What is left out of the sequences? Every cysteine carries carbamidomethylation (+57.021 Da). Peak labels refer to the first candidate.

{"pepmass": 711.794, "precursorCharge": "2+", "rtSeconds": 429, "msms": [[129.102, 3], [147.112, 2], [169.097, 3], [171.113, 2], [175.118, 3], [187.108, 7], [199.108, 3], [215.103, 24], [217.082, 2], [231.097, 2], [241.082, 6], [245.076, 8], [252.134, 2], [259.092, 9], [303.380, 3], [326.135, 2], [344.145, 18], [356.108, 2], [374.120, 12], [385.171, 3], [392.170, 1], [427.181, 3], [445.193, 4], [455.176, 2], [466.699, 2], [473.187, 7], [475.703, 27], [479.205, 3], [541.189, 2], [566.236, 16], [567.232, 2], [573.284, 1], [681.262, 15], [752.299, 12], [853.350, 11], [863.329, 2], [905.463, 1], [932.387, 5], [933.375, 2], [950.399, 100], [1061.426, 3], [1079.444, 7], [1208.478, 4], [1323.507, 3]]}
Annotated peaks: [(175.12, "y1 +R"), (392.17, "y3 +CG"), (479.21, "y4 +S"), (566.24, "y5 +S"), (681.26, "y6 +D"), (752.30, "y7 +A"), (853.35, "y8 +T"), (427.18, "y8++"), (950.40, "y9 +P"), (475.70, "y9++"), (1079.44, "y10 +E"), (1208.48, "y11 +E"), (1323.51, "y12 +D"), (215.10, "b2 +VD"), (344.15, "b3 +E"), (473.19, "b4 +E"), (932.39, "y9-H2O"), (933.38, "y9-NH3"), (466.70, "y9-H2O++"), (1061.43, "y10-H2O"), (326.14, "b3-H2O"), (455.18, "b4-H2O"), (187.11, "a2"), (445.19, "a4"), (171.11, "int. PT-CO"), (199.11, "int. PT"), (217.08, "int. DE-CO"), (231.10, "int. EE-CO"), (241.08, "int. EE-H2O"), (245.08, "int. DE"), (259.09, "int. EE"), (356.11, "int. DEE-H2O"), (374.12, "int. DEE"), (385.17, "int. PTAD")]
Putative peptide: VDEEPTADSSCGR
Chance of being right: 99%
Mods: only the fixed ones
Theoretical neutral mass: 1421.5729 Da
Bond coverage: 11 of 12

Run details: The digest was prepared with trypsin. The technique used to fragment the peptides was HCD.